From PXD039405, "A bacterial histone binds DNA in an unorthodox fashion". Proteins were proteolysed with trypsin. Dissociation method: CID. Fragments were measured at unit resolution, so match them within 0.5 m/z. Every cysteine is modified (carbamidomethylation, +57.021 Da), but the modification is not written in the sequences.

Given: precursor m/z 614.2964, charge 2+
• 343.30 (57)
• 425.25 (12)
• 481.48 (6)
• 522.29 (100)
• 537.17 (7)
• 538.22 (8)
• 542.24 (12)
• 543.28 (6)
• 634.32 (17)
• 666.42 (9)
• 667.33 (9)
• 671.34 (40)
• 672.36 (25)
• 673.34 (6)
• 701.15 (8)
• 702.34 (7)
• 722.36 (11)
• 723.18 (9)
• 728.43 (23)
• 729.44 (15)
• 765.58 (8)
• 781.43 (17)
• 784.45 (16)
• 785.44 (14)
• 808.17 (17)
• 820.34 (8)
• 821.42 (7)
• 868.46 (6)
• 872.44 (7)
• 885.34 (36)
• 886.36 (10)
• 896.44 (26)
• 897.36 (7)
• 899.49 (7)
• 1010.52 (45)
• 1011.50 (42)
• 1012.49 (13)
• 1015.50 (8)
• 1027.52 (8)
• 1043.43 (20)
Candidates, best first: {"ALFDM[+15.9949]QYPAR": 0.99}
Formula: C55H82N14O16S | Precursor mass error: +2.3 ppm | Intensity explained: 43% | Bond coverage: 6 of 9 | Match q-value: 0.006 | From protein: 4,5-DOPA dioxygenase extradiol (B9G79_13580, A0A1Z3NAQ5) | Taxon: Bdellovibrio bacteriovorus | Neutral mass: 1226.578 Da | Order not shown by the fragments: A1-L2, P8-R10
Fragment assignments:
| m/z | ion |
|---|---|
| 522.29 | y8^2 |
| 343.30 | y3 |
| 885.34 | b7 |
| 896.44 | y7 |
| 1043.43 | y8 |
| 634.32 | y5 |
| 781.43 | y6 |
| 722.36 | b6 |
| 886.36 | b7+i |
| 897.36 | y7+i |
| 868.46 | b7-17 |